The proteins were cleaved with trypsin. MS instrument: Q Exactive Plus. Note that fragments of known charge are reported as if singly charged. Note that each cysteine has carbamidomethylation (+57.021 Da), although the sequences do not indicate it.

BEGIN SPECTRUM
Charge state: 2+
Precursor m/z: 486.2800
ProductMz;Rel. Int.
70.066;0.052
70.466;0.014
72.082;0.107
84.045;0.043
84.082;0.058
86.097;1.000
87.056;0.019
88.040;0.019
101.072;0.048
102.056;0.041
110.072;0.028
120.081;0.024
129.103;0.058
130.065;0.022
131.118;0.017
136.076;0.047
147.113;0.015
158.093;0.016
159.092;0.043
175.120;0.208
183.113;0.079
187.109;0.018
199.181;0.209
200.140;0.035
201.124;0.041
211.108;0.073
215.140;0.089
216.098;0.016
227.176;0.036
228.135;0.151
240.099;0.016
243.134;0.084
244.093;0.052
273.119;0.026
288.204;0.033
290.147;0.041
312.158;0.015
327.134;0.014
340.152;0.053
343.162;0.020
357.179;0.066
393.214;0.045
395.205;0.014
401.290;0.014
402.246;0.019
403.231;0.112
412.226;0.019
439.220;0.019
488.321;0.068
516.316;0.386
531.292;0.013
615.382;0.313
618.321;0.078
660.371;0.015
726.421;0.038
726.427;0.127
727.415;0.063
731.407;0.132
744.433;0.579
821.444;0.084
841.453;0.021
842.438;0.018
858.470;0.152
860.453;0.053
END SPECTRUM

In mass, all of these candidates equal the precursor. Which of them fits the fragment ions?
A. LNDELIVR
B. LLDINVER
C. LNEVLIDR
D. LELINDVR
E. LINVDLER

C (LNEVLIDR). Matched ions (b and y): 5 for A, 4 for B, 9 for C, 3 for D and 3 for E.

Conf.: confident, 99%
Fragment ions: y1 at 175.120; y2 at 290.147; y3 at 403.231; y4 at 516.316; y5 at 615.382; y6 at 744.433; y7 at 858.470; b2 at 228.135; b3 at 357.179; y1-NH3 at 158.093; y2-NH3 at 273.119; y6-H2O at 726.421; b2-NH3 at 211.108; b3-NH3 at 340.152; b4-NH3 at 439.220; a2 at 200.140; int LI-CO at 199.181; int NE-CO at 216.098; int LI at 227.176; int NE at 244.093; int NEV at 343.162; imm. V at 72.082; imm. E-H2O at 84.045; imm. L/I at 86.097; imm. N at 87.056; imm. D at 88.040; imm. E at 102.056